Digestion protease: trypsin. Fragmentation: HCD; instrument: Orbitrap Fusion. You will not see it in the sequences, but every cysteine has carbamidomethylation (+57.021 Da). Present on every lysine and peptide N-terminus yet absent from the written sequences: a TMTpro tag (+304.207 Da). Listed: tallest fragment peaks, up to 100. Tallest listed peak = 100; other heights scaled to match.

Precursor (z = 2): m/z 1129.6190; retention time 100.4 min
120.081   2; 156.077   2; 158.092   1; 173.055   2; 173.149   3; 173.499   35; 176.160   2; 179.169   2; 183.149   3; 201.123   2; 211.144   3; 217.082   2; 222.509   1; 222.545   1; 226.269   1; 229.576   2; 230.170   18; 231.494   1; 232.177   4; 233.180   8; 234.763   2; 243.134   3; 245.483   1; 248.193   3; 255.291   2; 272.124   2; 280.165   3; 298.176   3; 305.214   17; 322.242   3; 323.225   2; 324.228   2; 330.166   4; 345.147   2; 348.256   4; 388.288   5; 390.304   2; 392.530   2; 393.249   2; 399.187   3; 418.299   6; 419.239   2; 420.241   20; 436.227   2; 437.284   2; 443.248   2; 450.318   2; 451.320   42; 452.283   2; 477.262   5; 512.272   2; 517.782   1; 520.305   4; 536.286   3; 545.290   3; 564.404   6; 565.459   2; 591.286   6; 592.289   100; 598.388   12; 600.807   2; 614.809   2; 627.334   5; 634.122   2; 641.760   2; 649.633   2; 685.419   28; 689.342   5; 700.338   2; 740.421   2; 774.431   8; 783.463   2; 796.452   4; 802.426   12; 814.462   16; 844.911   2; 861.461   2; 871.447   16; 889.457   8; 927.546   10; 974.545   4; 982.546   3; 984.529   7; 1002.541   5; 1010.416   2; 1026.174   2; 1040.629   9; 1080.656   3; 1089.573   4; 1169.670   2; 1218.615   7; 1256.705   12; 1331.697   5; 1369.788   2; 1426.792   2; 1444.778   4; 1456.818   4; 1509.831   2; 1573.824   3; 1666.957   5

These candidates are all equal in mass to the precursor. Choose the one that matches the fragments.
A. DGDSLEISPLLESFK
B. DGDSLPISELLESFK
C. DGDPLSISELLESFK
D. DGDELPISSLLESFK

C (DGDPLSISELLESFK). The number of matched b and y ions is 14 for A, 20 for B, 23 for C and 14 for D.

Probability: 0.99
Peak assignments: immonium F 120.08, internal GD 173.06, internal PL-CO 183.15, internal LS 201.12, internal PL 211.14, internal SE 217.08, internal EL 243.13, internal PLS-H2O 280.17, internal PLS 298.18, tag ion 305.21, internal ISE 330.17, b1 420.24, internal ISEL 443.25, y1 451.32, b2 477.26, b3 592.29, y2 598.39, internal PLSISE 627.33, y3 685.42, b4 689.34, a5 774.43, y4-H2O 796.45, b5 802.43, y4 814.46, a6 861.46, b6-H2O 871.45, b6 889.46, y5 927.55, a7 974.55, b7-H2O 984.53, b7 1002.54, y6 1040.63, b8 1089.57, y7 1169.67, b9 1218.62, y8 1256.71, b10 1331.70, y9 1369.79, b11 1444.78, y10 1456.82, b12 1573.82, y12 1666.96